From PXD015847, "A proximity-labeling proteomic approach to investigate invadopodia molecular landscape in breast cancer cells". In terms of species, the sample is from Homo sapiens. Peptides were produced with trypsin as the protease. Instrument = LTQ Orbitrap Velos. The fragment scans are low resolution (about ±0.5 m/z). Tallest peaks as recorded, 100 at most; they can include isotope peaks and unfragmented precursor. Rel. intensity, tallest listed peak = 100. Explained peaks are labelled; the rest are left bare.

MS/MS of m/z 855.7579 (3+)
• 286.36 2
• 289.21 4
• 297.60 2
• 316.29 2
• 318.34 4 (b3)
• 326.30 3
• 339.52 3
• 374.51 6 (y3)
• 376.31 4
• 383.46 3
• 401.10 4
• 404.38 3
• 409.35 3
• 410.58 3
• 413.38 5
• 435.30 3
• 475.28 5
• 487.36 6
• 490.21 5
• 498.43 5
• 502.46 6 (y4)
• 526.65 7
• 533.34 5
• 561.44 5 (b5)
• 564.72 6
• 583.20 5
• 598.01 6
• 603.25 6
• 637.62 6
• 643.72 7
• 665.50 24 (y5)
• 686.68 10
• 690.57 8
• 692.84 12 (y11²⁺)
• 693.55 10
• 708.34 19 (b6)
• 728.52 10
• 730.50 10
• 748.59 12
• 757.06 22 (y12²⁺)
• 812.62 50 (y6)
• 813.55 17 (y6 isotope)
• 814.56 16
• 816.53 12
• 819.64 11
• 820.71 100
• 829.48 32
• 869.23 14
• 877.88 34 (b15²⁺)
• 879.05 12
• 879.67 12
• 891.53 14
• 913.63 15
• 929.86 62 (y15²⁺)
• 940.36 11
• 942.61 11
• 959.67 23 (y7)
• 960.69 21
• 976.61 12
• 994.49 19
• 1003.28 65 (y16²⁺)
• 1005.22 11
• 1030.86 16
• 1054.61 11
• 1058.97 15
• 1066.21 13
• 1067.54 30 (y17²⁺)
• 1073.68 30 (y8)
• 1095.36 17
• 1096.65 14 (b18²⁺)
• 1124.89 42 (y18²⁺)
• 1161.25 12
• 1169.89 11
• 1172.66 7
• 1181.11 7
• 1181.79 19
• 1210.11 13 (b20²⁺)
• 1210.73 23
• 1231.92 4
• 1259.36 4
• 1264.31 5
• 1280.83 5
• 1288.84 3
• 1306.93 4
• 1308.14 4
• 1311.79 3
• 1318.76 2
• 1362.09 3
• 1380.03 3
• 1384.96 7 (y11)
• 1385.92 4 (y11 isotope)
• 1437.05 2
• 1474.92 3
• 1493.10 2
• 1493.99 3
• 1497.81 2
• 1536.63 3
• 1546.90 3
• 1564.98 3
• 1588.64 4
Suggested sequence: GFLNQ[Deamidated]FTEDKPTLNFFYQQVK
ID confidence: 80%
Runners-up: GFLN[Deamidated]QFTEDKPTLNFFYQQVK (15%)
Precursor neutral mass: 2564.252 Da